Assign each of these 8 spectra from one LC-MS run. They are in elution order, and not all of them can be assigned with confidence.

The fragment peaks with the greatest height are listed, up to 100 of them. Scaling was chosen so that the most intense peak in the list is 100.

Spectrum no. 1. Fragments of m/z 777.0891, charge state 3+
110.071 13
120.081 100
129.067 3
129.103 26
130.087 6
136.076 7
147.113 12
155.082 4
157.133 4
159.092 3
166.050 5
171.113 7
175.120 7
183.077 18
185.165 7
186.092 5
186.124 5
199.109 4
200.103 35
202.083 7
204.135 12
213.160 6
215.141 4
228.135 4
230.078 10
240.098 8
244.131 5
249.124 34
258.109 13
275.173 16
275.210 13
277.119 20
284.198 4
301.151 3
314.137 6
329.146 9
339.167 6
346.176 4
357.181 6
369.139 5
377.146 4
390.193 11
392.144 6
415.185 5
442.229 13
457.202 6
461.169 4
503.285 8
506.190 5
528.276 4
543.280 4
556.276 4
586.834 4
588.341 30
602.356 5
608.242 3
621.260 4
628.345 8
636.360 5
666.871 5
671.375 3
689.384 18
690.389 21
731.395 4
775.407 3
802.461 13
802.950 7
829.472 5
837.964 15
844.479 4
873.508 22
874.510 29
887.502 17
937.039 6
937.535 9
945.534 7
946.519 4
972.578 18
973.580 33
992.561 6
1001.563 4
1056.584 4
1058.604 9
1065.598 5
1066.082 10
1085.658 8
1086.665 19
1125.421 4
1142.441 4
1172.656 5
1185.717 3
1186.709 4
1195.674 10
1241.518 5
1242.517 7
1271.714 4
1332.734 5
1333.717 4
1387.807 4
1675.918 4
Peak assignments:
ion	m/z
y1 +K	147.113
y2 +G	204.135
y3 +A	275.173
y4 +D	390.193
y5 +I	503.285
y6 +V	602.356
y7 +E	731.395
y8 +L	844.479
y9 +T	945.534
y10 +L	1058.604
y11 +H	1195.674
y12 +H	1332.734
y12 2+	666.871
y16 2+	837.964
y17 2+ +V	887.502
y18 2+ +V	937.039
y20 2+ +EQ	1065.598
b2 +AQ	200.103
b3 +E	329.146
b4 +Q	457.202
b5 +V	556.276
y1-H2O	129.103
y1-NH3	130.087
y2-H2O	186.124
y19-NH3 2+	992.561
y20-H2O 2+	1056.584
b2-NH3	183.077
a3	301.151
a5	528.276
internal VAG	228.135
internal EQV-H2O	339.167
internal EQV	357.181
H immonium	110.071
y18 2+ M+1	937.535
ID: AQEQVVAGTLHHLTLEVIDAGK, very strong, 99%
Mods: none; Backbone bonds with an ion: 17 of 21
Probable second peptide in the scan: FEDNFDATSNVIVAITPTDKK, 3+, precursor 775.73. Ions: y2 275.210, b2 277.119, b3 392.144, b4 506.190, y5 588.341, y6 689.384, y8 873.508, y9 972.578, y10 1085.658

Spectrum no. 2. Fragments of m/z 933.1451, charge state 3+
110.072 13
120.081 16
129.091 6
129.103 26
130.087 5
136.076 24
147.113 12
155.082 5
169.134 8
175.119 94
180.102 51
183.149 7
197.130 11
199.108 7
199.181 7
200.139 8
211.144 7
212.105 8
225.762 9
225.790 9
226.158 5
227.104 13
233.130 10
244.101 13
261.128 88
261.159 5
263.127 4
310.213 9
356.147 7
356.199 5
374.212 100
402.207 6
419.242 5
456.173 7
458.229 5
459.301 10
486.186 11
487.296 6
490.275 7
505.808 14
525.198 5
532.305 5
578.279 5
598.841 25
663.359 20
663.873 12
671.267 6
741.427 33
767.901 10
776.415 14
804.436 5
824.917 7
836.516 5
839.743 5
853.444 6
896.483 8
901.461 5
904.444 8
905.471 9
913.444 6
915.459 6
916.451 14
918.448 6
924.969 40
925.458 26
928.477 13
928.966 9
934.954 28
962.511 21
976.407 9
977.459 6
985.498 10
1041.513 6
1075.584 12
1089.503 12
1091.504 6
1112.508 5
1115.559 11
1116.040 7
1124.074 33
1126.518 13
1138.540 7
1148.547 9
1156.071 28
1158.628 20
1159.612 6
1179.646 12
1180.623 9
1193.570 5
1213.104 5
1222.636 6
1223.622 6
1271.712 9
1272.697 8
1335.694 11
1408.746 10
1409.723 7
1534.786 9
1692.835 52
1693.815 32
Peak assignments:
ion	m/z
y1 +R	175.119
y3 +PF	419.242
y4 +A	490.275
y8	804.436
y9 +T	905.471
y10 +G	962.511
y11 +I	1075.584
y18 2+	928.477
y19 2+ +N	985.498
y22 2+ +PED	1156.071
b2 +IM(+15.99)	261.128
b3 +L	374.212
b4 +L	487.296
y3-NH3	402.207
b2-CH4SO	197.130
b3-CH4SO	310.213
b3-H2O	356.199
b11-H2O	1222.636
a2	233.130
a4	459.301
internal PEDN	456.173
H immonium	110.072
F immonium	120.081
ID: IM(+15.99)LLPEDNLNATHIMIGTGTGVAPFR, strong, 90%
Mods: oxidation on M2; Backbone bonds with an ion: 12 of 25

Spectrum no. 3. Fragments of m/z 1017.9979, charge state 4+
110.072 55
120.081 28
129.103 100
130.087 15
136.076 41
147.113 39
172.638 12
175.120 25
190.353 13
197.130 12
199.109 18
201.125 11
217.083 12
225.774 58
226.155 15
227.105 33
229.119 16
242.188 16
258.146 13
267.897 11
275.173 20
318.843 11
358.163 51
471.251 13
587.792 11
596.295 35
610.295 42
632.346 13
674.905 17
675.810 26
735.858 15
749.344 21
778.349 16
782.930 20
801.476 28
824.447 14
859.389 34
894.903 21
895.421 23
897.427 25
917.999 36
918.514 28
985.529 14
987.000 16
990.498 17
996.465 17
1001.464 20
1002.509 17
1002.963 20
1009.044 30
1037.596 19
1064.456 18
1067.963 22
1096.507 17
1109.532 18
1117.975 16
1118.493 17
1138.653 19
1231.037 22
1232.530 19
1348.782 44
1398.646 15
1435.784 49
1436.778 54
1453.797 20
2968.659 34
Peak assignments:
ion	m/z
y1 +K	147.113
y3 +GA	275.173
y8	801.476
y10 +HV	1037.596
y11 +T	1138.653
y13 +PL	1348.782
y13 2+	674.905
y17 2+	917.999
y30 3+	1096.507
b2 +KP	226.155
b9	897.427
b12 2+ +QGH	610.295
b13 2+ +M	675.810
b14 2+ +F	749.344
b16 2+ +GY	859.389
b17 2+ +A	894.903
b21 2+	1117.975
b23 2+ +PE	1231.037
y1-H2O	129.103
y1-NH3	130.087
y2-NH3	201.125
y3-NH3	258.146
H immonium	110.072
F immonium	120.081
Y immonium	136.076
ID: KPEEIGAGDQGHMFGYATDETPELM(+15.99)PLTHVLATQLGAK, strong, 90%
Mods: oxidation on M25; Backbone bonds with an ion: 16 of 37

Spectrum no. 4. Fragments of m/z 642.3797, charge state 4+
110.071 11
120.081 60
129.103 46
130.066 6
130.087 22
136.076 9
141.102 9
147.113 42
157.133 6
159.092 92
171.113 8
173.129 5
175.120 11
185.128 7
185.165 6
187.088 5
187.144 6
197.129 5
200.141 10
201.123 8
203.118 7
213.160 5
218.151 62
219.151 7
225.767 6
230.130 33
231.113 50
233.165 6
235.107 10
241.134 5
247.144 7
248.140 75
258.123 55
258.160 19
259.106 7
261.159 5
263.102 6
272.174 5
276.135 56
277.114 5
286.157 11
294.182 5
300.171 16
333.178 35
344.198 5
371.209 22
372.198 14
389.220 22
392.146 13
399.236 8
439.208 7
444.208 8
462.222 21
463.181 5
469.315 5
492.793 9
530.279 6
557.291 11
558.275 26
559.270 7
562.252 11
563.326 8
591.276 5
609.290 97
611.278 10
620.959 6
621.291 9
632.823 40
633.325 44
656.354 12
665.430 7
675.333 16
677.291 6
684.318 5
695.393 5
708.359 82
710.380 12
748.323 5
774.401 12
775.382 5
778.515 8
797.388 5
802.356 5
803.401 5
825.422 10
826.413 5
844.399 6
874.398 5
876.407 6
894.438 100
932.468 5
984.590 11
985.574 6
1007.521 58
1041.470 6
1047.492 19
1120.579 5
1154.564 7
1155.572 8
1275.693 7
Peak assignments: none made
ID: no reliable match
Seems to contain ions of: QFIWVFEDAK, 2+, precursor 641.83. Ions: y1 147.113, y2 218.151, b2 276.135, y3 333.178, b3 389.220, y4 462.222, y5 609.290, y6 708.359, y7 894.438, y8 1007.521

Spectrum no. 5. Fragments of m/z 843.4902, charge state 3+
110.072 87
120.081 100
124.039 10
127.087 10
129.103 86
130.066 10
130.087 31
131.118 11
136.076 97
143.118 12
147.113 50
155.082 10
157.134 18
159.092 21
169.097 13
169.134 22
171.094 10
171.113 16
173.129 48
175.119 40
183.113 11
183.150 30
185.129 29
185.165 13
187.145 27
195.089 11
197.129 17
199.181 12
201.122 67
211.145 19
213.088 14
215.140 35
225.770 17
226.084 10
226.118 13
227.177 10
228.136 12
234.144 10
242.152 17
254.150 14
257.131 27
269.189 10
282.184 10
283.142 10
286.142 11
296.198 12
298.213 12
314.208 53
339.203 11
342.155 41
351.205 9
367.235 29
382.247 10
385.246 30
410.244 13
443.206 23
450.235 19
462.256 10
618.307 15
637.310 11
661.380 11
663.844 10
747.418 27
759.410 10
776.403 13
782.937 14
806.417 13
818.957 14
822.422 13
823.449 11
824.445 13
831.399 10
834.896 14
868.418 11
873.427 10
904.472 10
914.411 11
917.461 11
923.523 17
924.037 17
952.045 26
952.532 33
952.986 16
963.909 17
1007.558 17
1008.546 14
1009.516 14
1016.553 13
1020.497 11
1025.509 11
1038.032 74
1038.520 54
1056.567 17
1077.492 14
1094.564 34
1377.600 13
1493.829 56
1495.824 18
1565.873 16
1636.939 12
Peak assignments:
ion	m/z
y1 +K	147.113
y2 +S	234.144
y4 +DL	462.256
y7 +TKD	806.417
y9 +HL	1056.567
y13	1493.829
y13 2+	747.418
y14 2+ +A	782.937
y17 2+ +PLA	923.523
y18 2+ +G	952.045
b2 +SL	201.122
b3 +L	314.208
b4 +A	385.246
y1-H2O	129.103
y1-NH3	130.087
y19-NH3 2+	1007.558
b2-H2O	183.113
b3-H2O	296.198
b4-H2O	367.235
a2	173.129
internal QGP	283.142
internal LLA	298.213
internal GPLA	339.203
H immonium	110.072
ID: SLLALQGPLAAPVLQHLTKDDLSK, very strong, 99%
Mods: none; Backbone bonds with an ion: 12 of 23

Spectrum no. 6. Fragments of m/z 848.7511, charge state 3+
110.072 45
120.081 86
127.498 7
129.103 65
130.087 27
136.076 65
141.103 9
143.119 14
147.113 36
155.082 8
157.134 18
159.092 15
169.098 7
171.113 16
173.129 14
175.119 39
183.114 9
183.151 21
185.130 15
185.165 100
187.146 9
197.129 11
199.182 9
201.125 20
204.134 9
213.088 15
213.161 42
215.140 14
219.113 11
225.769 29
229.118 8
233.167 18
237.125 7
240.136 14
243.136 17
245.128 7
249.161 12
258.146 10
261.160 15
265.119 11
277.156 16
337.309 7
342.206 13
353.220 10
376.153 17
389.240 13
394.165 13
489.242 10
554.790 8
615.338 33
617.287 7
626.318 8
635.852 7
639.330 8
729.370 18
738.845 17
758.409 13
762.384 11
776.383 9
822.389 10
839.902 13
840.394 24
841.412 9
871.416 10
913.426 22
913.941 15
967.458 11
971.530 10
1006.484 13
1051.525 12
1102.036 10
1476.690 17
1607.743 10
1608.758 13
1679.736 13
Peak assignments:
ion	m/z
y1 +K	147.113
y3 +LE	389.240
y5 +PE	615.338
y6 +N	729.370
y8 +NK	971.530
y12	1476.690
y12 2+	738.845
y13 +M	1607.743
y14 2+ +A	839.902
y15 2+ +F	913.426
y18 2+ +TYL	1102.036
b2 +VI	213.161
b3 +E	342.206
y1-H2O	129.103
y1-NH3	130.087
y2-H2O	258.146
a2	185.165
internal IE-CO	215.140
internal FA	219.113
internal LF-CO	233.167
internal TY-CO	237.125
internal IE	243.136
internal YL-CO	249.161
internal LF	261.160
internal TY	265.119
internal YL	277.156
internal ETY-H2O	376.153
internal ETY	394.165
F immonium	120.081
Y immonium	136.076
y13 M+1	1608.758
ID: VIETYLFAMFDENNKNPELEK, very strong, 99%
Mods: none; Backbone bonds with an ion: 11 of 20

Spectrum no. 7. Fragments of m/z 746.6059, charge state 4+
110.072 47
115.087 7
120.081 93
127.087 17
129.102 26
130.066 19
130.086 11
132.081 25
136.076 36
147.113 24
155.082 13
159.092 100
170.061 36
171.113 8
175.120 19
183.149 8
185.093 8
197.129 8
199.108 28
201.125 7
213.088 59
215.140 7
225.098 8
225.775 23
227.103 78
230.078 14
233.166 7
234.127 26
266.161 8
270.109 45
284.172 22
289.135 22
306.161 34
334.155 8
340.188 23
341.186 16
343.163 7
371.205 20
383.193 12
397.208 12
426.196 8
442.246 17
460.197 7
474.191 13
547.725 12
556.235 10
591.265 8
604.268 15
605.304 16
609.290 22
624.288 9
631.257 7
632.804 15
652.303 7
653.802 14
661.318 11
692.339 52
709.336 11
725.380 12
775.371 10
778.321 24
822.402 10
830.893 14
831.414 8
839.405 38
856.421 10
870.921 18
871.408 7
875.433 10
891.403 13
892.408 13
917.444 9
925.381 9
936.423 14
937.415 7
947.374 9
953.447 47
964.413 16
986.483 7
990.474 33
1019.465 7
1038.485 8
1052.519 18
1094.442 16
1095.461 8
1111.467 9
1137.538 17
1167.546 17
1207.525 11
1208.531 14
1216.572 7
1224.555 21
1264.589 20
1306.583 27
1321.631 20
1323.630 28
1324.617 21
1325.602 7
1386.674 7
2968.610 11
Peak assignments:
ion	m/z
y1 +K	147.113
y2 +H	284.172
y3 +S	371.205
y4 +A	442.246
y5 +Y	605.304
y6 +S	692.339
y7 +F	839.405
y8 +N	953.447
y9 +V	1052.519
y10 +D	1167.546
y11 +P	1264.589
y11 2+	632.804
y12 +G	1321.631
y12 2+	661.318
y15 2+ +PEL	830.893
b2 +WF	334.155
b7	964.413
b8 +F	1111.467
b8 2+	556.235
b9 +I	1224.555
b10 +V	1323.630
b12 2+ +PE	775.371
y1-H2O	129.102
y1-NH3	130.086
y2-H2O	266.161
y8-NH3	936.423
y11-NH3 2+	624.288
y12-H2O 2+	652.303
y13-NH3 2+	709.336
y15-NH3 2+	822.402
b7-NH3	947.374
b7-NH3 2+	474.191
b8-NH3	1094.442
b8-NH3 2+	547.725
b9-NH3	1207.525
b9-NH3 2+	604.268
b10-NH3	1306.583
b10-NH3 2+	653.802
b19-H2O 2+	1137.538
a2	306.161
internal GP-CO	127.087
internal GP	155.082
internal LG	171.113
internal PD-CO	185.093
internal VP	197.129
internal PE-CO	199.108
internal PD	213.088
internal SH	225.098
internal PE	227.103
internal GPD	270.109
internal PEL	340.188
internal LGPD	383.193
internal PELG	397.208
internal PDVN	426.196
internal PELGPD	609.290
H immonium	110.072
F immonium	120.081
Y immonium	136.076
W immonium	159.092
b9-NH3 M+1	1208.531
ID: WFDTNYHFIVPELGPDVNFSYASHK, very strong, 99%
Mods: none; Backbone bonds with an ion: 18 of 24

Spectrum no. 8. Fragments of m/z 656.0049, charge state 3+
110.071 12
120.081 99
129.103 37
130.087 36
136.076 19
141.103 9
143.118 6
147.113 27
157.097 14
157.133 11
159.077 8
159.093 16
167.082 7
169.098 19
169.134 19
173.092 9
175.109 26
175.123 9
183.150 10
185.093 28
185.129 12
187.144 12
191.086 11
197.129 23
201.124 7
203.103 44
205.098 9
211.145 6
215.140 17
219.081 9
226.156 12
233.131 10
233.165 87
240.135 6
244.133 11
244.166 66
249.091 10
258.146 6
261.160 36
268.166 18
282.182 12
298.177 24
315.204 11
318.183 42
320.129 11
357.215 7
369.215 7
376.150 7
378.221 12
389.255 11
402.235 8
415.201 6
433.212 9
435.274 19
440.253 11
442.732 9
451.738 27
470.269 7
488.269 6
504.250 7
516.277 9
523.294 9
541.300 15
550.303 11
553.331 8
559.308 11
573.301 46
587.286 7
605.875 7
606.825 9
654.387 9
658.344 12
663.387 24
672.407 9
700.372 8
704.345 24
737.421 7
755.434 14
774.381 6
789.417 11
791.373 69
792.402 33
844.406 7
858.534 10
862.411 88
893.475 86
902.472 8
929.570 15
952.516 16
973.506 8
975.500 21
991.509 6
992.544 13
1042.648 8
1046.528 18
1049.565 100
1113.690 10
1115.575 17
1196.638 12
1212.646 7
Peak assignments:
ion	m/z
y1 +K	147.113
y2 +P	244.166
y3 +A	315.204
y4 +S	402.235
y5 +N	516.277
y6 +G	573.301
y7 +M	704.345
y8 +S	791.373
y9 +A	862.411
y10 +L	975.500
y11 +A	1046.528
b2 +TT	203.103
b5 +LTA	488.269
b6 +A	559.308
b10	991.509
y1-H2O	129.103
y1-NH3	130.087
y2-H2O	226.156
y9-H2O	844.406
b2-H2O	185.093
b3-H2O	298.177
b6-H2O	541.300
b7-H2O	654.387
b8-H2O	755.434
b9-H2O	902.472
b10-H2O	973.506
a2	175.109
internal TM(+15.99)A	320.129
internal LTAA	357.215
internal ALTM(+15.99)	433.212
ID: TTLTAALTM(+15.99)ALASMGNSAPK, very strong, 99%
Mods: oxidation on M9; Backbone bonds with an ion: 14 of 19

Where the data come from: Protease used: trypsin. The experiment used HCD for fragmentation.